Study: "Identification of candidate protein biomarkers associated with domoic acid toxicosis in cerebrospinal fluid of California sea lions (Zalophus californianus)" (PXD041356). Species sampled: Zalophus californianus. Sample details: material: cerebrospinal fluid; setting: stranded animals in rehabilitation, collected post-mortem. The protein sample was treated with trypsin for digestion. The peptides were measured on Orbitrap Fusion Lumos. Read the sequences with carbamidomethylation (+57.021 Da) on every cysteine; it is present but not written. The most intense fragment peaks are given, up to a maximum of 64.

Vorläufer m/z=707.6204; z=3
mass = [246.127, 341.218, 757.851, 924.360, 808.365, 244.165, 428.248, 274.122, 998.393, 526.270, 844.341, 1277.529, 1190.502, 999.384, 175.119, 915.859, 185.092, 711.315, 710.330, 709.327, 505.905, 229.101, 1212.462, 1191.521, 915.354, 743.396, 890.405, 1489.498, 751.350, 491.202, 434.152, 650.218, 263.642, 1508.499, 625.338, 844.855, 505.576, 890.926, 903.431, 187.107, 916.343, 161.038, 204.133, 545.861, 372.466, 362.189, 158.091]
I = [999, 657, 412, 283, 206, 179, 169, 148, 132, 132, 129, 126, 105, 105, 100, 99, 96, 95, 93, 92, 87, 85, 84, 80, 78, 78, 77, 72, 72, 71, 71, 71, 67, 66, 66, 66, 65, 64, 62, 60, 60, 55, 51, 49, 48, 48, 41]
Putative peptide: CICSEGHSGDDCSEVSPPK
Est. probability: 99%
Alternative assignments: none in contention
Calculated monoisotopic mass: 2119.8245 Da
Mass error: +7.0 ppm
Bonds covered: 10 of 18
From protein: Tenascin (TNC, A0A6P9EX31)
Stretches of unproven order: C1-I2, S4-E5, G6-H7, G9-D11, S13-V15, P18-K19
Peak labels: 185.092: internal SP | 187.107: internal VS | 244.165: y2 | 246.127: a2 | 274.122: b2 | 341.218: y3 | 428.248: y4 | 434.152: b3 | 650.218: b5 | 743.396: y7 | 844.341: y16++ | 903.431: y8 | 915.354: y17-H2O++ | 915.859: y17-NH3++ | 924.360: y17++ | 1190.502: y11 | 1277.529: y12